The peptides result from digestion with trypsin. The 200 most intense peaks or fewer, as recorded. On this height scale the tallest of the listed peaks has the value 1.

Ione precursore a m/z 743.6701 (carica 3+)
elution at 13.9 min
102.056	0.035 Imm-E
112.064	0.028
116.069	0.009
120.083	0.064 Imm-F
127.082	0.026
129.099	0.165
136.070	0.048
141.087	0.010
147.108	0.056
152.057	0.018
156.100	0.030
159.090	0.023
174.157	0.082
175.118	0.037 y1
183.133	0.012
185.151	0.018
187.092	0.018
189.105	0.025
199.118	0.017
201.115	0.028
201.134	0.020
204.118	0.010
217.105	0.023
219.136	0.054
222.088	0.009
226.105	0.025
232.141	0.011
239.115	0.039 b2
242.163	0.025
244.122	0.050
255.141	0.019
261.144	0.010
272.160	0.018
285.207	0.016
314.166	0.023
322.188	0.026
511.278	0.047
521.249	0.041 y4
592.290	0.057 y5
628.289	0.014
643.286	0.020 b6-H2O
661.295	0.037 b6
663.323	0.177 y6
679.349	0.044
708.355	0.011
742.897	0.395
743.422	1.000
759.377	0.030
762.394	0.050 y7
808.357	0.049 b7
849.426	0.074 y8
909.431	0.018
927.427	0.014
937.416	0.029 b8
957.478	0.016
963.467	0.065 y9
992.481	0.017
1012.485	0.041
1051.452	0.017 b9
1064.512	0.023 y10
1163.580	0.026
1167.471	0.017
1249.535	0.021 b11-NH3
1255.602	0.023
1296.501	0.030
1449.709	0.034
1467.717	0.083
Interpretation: THSTYAFENNTNSVAASQMR, secure, 99%
Modified residues: none; Monoisotopic mass: 2227.9916 Da; Backbone bonds with an ion: 13 of 19